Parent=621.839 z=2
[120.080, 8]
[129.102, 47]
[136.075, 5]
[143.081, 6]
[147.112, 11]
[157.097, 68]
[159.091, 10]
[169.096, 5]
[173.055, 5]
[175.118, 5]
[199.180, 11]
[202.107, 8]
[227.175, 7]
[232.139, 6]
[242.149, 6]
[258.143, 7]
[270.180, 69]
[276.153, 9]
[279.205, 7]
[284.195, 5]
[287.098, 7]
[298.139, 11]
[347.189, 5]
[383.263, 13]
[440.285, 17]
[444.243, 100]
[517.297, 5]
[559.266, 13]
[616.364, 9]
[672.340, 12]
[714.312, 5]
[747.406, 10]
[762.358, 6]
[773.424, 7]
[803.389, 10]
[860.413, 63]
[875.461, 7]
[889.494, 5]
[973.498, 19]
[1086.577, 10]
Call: (+43.01)-ILLGMLDPAEK (confident)
Matched intensity: 78%
Source protein: Peroxiredoxin-6 (PRDX6, P30041)
Location: 112-122
Species: Homo sapiens
Precursor neutral mass: 1241.663 Da
Order not fixed by the main ion series: M5-L6
Assigned peaks: 444.24 = y4, 270.18 = b2, 157.10 = b1, 860.41 = y8, 129.10 = a1, 973.50 = y9, 440.29 = b4, 559.27 = y5, 383.26 = b3, 298.14 = internal PAE, 147.11 = y1, 199.18 = internal LL-CO, 803.39 = y7, 1086.58 = y10, 276.15 = y2, 258.14 = y2-H2O, 227.18 = internal LL, 284.20 = internal LLG, 347.19 = y3, 169.10 = internal PA

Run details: Sampled organism(s): Homo sapiens. Experimental condition: run type: fraction series; strain: HEK293; material: cells; dose: 1 mg peptide; fraction: 01. Tandem mass spectra were obtained by HCD.